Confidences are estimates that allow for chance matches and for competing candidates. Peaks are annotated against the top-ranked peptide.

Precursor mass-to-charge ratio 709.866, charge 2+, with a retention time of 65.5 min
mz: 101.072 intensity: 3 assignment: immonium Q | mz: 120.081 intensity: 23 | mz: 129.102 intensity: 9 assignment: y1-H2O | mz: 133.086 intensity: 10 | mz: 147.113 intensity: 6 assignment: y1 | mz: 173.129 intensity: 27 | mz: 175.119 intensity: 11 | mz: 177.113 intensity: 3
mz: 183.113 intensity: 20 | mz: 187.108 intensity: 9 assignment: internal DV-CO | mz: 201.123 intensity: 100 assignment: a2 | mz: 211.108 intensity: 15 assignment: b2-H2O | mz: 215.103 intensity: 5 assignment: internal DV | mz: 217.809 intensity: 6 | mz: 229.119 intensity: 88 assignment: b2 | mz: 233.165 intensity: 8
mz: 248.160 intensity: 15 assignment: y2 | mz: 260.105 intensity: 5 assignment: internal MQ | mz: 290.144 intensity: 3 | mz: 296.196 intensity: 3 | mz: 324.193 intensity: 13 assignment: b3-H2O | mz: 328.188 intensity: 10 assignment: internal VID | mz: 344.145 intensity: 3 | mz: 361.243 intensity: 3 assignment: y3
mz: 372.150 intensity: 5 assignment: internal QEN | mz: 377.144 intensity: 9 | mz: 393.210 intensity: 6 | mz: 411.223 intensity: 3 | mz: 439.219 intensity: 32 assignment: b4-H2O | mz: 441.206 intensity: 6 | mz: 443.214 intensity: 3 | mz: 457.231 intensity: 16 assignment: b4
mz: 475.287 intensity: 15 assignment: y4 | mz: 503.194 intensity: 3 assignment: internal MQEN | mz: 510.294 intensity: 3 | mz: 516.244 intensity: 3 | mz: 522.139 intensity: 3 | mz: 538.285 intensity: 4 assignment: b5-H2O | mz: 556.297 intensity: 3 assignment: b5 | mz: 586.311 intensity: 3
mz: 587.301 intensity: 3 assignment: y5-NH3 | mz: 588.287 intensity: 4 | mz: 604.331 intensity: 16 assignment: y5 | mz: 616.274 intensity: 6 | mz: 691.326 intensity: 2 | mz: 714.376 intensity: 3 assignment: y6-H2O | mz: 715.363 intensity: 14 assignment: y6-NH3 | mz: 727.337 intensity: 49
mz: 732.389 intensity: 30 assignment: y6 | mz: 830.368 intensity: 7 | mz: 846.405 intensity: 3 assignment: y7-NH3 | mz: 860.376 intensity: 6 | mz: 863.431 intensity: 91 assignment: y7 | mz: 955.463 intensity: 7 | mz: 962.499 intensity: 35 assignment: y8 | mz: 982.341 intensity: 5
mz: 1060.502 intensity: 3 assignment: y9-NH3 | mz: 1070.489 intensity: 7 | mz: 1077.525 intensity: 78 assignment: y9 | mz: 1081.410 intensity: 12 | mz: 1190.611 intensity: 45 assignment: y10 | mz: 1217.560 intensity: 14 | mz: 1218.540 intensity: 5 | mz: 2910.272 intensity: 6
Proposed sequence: EVIDVMQENITK - 99%
Formula: C60H103N15O22S; Calculated monoisotopic mass: 1417.7123 Da; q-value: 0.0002; Neutral mass: 1417.717 Da; Order taken from the database: E1-V2

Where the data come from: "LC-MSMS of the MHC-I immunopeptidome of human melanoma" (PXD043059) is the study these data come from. Organism(s): Homo sapiens. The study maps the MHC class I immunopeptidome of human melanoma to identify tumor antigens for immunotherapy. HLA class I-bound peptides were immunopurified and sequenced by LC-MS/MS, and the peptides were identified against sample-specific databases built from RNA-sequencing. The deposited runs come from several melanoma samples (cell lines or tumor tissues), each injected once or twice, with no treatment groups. Sample conditions: extract: MHC class I immunoprecipitated peptides. Measurement was carried out with no protease digestion. What were the spectra measured on? orbitrap.